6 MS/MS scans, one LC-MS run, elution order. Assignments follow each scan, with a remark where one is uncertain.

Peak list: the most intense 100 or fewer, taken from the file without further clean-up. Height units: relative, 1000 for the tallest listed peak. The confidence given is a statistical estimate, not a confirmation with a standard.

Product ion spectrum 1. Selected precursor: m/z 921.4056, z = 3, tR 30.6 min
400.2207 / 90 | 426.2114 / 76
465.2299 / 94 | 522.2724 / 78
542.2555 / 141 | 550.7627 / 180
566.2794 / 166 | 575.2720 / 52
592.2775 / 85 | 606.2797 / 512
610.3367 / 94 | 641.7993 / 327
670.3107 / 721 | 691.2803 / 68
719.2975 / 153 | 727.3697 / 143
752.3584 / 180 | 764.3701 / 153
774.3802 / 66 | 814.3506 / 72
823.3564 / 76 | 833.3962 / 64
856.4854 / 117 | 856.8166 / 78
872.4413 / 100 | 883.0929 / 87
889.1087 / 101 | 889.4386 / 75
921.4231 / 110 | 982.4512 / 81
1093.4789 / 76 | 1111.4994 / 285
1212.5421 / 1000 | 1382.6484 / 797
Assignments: y5 465.2299; y6 566.2794; y7 752.3584; y9 982.4512; y10 1111.4994; y11 1212.5421; y13 1382.6484; b4 522.2724; b7++ 426.2114; b12++ 719.2975; y10-H2O 1093.4789; b7-H2O 833.3962; b9-H3PO4++ 542.2555; b10-H3PO4++ 606.2797; b11-H3PO4++ 641.7993; b12-H3PO4++ 670.3107
Proposed peptide: RVEHNQSYS[Phospho]QAGITETEWTSGSSK
Conf.: favoured, 80%
Close rivals: RVEHNQS[Phospho]YSQAGITETEWTSGSSK (outside chance, 20%)
The peaks do not settle the modification site.
Protein: Lamina-associated polypeptide 2, isoforms beta/gamma (TMPO, P42167)
Location: 216-239
Precursor neutral mass: 2761.195 Da

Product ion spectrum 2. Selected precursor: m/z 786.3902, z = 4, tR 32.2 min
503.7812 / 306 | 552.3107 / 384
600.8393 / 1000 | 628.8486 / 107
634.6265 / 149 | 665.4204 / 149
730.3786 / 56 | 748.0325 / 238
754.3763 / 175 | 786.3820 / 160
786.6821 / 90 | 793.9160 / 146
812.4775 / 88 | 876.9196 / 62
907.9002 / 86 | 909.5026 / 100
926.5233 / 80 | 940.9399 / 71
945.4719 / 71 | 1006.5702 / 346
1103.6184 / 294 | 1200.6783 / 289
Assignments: y7 812.4775; y8 909.5026; y9 1006.5702; y9++ 503.7812; y10 1103.6184; y10++ 552.3107; y11 1200.6783; y11++ 600.8393; y15++ 793.9160; b9-H3PO4 926.5233; precursor++++ 786.3820
Proposed peptide: TKSKGS[Phospho]LEITESQSADAEPPPPPKPDLSR
Conf.: outside chance, 20%
Close rivals: TKS[Phospho]KGSLEITESQSADAEPPPPPKPDLSR (outside chance, 20%); T[Phospho]KSKGSLEITESQSADAEPPPPPKPDLSR (outside chance, 20%); TKSKGSLEITES[Phospho]QSADAEPPPPPKPDLSR (outside chance, 10%)
The peaks do not settle the modification site.
Precursor neutral mass: 3141.532 Da

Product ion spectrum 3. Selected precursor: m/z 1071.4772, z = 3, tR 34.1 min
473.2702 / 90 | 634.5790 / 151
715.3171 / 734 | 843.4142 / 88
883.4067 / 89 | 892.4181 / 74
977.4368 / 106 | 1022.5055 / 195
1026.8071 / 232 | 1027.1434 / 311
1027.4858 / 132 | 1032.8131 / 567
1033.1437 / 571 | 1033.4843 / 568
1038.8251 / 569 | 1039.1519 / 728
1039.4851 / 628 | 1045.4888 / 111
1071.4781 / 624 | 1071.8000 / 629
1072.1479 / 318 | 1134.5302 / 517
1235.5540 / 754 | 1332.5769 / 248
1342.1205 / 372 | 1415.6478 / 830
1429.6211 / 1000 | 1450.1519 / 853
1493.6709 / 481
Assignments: y5 473.2702; y10 977.4368; y13 1332.5769; y14 1429.6211; y14++ 715.3171; y23++ 1134.5302; y25++ 1235.5540; y27++ 1342.1205; y28++ 1415.6478; b17++ 892.4181; y29-H3PO4++ 1450.1519; y30-H3PO4++ 1493.6709; b17-H3PO4++ 843.4142; b17-H2O++ 883.4067; precursor-H3PO4+++ 1038.8251; precursor+++ 1071.4781; precursor-H3PO4+++ isotope 1039.1519; precursor-H3PO4+++ 2nd isotope 1039.4851
Proposed peptide: KSS[Phospho]FNVSDVARPEAAGSPPEEGGC[Carbamidomethyl]TEGTPAK
Conf.: uncertain, 40%
Close rivals: KS[Phospho]SFNVSDVARPEAAGSPPEEGGC[Carbamidomethyl]TEGTPAK (uncertain, 40%)
The peaks do not settle the modification site.
Precursor neutral mass: 3211.410 Da

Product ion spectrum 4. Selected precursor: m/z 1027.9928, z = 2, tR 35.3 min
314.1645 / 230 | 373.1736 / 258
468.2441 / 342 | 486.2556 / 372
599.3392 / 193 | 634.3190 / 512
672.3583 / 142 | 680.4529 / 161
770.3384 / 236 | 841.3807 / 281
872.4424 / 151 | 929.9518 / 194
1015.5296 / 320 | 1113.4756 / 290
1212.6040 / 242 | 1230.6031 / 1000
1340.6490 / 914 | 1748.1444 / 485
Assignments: y7 770.3384; y8 841.3807; y11 1113.4756; b4 373.1736; b5 486.2556; b6 599.3392; y7-H3PO4 672.3583; y11-H3PO4 1015.5296; y13-H3PO4 1230.6031; b5-H2O 468.2441
Proposed peptide: TAAELLQSQGSQAGGS[Phospho]QTLK
Conf.: uncertain, 55%
Close rivals: TAAELLQSQGSQAGGSQT[Phospho]LK (outside chance, 35%)
The peaks do not settle the modification site.
Protein: Septin-6 (SEPTIN6, Q14141)
Location: 401-420
Precursor neutral mass: 2053.971 Da

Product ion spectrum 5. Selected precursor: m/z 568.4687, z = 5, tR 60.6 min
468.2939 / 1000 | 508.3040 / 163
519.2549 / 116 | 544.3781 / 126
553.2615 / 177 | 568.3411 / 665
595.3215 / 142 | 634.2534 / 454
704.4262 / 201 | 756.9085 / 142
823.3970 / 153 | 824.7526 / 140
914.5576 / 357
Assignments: none
Proposed peptide: none found
Precursor neutral mass: 2837.307 Da

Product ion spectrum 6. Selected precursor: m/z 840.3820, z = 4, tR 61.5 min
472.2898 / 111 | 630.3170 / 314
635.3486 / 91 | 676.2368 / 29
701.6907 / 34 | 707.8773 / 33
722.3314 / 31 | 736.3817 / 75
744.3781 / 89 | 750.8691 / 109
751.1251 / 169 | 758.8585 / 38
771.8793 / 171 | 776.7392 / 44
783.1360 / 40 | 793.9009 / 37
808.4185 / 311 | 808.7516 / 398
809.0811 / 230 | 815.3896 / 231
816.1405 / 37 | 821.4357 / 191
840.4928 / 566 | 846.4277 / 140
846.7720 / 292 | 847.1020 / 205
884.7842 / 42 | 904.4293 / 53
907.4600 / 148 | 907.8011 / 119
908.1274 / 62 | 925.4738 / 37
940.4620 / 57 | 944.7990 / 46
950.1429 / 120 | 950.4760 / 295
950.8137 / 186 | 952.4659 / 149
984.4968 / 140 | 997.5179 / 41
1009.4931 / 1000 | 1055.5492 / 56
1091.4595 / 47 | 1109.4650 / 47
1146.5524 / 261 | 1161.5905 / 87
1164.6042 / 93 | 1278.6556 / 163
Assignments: y4 472.2898; y5 635.3486; y6 821.4357; y7 952.4659; y8 1009.4931; y9 1146.5524; y10++ 630.3170; y13++ 771.8793; y14++ 815.3896; y21+++ 808.4185; y22+++ 846.4277; b10-H3PO4 1091.4595; y21+++ isotope 808.7516; y21+++ 2nd isotope 809.0811
Proposed peptide: S[Phospho]GSTES[Phospho]LNPRPQTTISPADLHGMWYPTVR
Conf.: outside chance, 5%
Close rivals: SGS[Phospho]TES[Phospho]LNPRPQTTISPADLHGMWYPTVR (outside chance, 5%); S[Phospho]GS[Phospho]TESLNPRPQTTISPADLHGMWYPTVR (outside chance, 5%); S[Phospho]GSTESLNPRPQTTIS[Phospho]PADLHGMWYPTVR (outside chance, 5%)
The peaks do not settle the modification site.
Precursor neutral mass: 3357.499 Da

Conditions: The sample derives from Homo sapiens. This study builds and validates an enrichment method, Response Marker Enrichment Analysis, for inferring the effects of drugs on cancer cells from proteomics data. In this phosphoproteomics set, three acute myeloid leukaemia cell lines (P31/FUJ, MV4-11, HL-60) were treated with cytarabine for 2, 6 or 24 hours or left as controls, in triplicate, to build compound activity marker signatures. Experimental condition: strain: HL-60; material: acute myeloid leukaemia cell line cells; health: acute myeloid leukaemia; treatment: cytarabine; dose: 2 µM; time: 2 h; extract: phosphopeptide enrichment (TiO2). Protease used: trypsin. What were the spectra measured on? Q Exactive.